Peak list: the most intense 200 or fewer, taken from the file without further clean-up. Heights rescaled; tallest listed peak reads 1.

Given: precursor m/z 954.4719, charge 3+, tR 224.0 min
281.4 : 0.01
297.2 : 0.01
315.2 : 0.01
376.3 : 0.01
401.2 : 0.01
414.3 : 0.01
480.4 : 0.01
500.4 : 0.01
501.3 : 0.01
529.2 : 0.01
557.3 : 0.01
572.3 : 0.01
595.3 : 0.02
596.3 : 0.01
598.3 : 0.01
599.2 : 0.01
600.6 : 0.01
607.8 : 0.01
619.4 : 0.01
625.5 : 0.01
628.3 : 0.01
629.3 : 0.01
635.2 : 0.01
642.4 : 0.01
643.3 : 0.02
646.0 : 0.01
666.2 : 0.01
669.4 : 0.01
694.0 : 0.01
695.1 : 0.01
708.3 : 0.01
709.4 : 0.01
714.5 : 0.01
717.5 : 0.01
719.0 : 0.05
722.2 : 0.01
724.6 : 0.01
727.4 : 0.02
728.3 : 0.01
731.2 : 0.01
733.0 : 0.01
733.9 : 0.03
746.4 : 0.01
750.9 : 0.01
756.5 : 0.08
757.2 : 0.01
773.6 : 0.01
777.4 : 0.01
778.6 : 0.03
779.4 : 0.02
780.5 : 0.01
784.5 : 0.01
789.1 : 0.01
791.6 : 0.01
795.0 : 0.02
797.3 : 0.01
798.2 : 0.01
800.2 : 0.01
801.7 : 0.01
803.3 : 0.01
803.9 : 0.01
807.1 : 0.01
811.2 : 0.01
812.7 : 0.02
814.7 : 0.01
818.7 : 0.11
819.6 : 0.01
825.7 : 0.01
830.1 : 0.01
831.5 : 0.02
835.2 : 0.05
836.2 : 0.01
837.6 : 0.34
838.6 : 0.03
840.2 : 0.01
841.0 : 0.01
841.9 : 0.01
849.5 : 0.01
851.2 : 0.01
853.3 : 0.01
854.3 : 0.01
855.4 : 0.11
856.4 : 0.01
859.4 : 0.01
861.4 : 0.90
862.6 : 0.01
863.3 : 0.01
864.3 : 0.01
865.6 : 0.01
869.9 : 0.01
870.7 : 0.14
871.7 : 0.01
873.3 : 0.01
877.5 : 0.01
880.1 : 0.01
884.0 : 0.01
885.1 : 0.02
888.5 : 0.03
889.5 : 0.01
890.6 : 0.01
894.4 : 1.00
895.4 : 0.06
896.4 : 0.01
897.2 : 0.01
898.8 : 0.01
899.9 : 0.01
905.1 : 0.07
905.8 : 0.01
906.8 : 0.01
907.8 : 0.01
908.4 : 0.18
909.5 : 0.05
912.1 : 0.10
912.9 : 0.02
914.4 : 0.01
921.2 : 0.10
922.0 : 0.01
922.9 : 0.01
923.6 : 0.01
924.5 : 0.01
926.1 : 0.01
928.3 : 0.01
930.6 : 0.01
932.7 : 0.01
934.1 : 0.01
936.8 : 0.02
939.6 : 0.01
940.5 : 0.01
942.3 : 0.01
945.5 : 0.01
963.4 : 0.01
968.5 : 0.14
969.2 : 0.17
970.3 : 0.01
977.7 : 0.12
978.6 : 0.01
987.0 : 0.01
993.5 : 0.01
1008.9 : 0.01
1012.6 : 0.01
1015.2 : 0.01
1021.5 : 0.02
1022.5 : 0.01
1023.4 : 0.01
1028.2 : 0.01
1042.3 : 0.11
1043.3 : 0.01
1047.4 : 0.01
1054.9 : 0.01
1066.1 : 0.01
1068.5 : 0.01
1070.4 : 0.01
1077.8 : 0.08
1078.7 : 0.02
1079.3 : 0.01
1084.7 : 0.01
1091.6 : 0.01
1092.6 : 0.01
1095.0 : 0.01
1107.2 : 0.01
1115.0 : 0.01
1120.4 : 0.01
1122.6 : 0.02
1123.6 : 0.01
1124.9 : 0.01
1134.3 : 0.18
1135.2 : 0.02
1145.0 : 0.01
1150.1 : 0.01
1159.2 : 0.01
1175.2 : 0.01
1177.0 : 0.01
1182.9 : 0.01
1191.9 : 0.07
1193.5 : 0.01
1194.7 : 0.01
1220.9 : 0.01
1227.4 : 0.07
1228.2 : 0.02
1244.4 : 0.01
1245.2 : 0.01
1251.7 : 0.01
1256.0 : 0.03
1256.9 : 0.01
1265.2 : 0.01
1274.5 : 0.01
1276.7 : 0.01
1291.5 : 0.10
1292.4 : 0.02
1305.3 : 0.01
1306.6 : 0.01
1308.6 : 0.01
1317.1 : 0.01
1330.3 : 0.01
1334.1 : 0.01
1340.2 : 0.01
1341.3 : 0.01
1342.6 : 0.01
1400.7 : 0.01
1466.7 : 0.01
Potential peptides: {"(tmt)-LADVM(ox)EQHQEELATIEALDAGAVY": "98%"}
PTMs: a TMT 6/10/11-plex tag on the N-terminus and oxidation on M5 | Chemical formula: C121[13C]4H198N29[15N]O44S | Monoisotopic mass: 2860.4003 Da | Bonds covered: 12 of 23 | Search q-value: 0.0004 | Measured neutral mass: 2860.394 Da | Specificity: one end was not made by the enzyme
What each peak is: b11^2+ at 778.6, b12^2+ at 835.2, b13-18^2+ at 861.4, b13^2+ at 870.7, y9 at 908.4, y9 iso1 at 909.5, b14-18^2+ at 912.1, b14^2+ at 921.2, b15-18^2+ at 968.5, b15^2+ at 977.7, y10 at 1021.5, y10 iso1 at 1022.5, b16^2+ at 1042.3, b17^2+ at 1077.8, b18^2+ at 1134.3, b19^2+ at 1191.9, b20^2+ at 1227.4, b21^2+ at 1256.0, b22^2+ at 1291.5

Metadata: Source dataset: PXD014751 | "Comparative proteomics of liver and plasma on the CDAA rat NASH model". The biological source of the sample is Rattus norvegicus. Conditions of this sample: strain: Han Wistar (RjHan:WI); time: 12 weeks on diet; diet: CDAA and CSAA animals mixed in one TMT plex. Proteolytic enzyme: trypsin. Note that the data were acquired on Orbitrap Fusion Lumos with CID fragmentation. Low-resolution MS/MS; allow 0.5 m/z on fragment masses.